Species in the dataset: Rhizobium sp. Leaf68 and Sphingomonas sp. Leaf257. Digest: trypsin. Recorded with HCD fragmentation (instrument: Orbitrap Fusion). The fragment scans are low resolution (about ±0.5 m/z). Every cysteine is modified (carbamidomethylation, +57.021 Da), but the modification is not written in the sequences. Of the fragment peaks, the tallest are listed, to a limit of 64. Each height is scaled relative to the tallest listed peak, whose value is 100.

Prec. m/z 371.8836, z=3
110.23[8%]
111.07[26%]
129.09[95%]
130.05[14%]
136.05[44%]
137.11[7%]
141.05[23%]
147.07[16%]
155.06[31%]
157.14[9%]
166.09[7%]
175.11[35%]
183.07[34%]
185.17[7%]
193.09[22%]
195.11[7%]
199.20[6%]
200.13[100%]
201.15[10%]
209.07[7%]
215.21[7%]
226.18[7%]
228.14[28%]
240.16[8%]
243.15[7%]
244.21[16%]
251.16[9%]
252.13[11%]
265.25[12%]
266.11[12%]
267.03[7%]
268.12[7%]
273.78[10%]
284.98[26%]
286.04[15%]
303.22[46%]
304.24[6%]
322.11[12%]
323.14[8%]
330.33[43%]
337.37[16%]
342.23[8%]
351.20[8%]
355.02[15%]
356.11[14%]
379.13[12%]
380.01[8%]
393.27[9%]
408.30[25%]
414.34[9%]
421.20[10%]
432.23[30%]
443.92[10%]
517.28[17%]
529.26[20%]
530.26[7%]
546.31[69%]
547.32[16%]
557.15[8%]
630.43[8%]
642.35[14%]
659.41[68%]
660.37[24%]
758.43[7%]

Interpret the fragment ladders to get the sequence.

Precursor at m/z 371.8836 and 3+, hence neutral mass 1112.629 Da.

Reading the y ions from the C-terminus, with water plus a proton (19.018) as the start:
y1 175.11: +156.09 = R
y2 303.22: +128.11 = K/Q
y3 432.23: +129.01 = E
y4 546.31: +114.08 = N
y5 659.41: +113.10 = L/I
y6 758.43: +99.02 = V
How far from the last y ion to MH+? 355.21 = a gap (residues unknown)

From these steps alone: (355.21 Da)VLNE(K/Q)R. L stands for leucine or isoleucine, which have the same mass.

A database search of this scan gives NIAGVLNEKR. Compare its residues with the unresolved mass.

NIAG weighs 355.186, for the gap of 355.21.
Calculated mass 1112.630 Da; observed 1112.629 Da.

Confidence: near certain
Matched peaks:
200.13  a2
546.31  y4
659.41  y5
303.22  y2
330.33  y5++
175.11  y1
432.23  y3
228.14  b2 or b5++
284.98  b6++
408.30  y7++
660.37  y5 isotope
529.26  y4-NH3
547.32  y4 isotope
642.35  y5-NH3
273.78  y4++
443.92  y8++
157.14  y1-H2O
758.43  y6
530.26  y4-NH3 isotope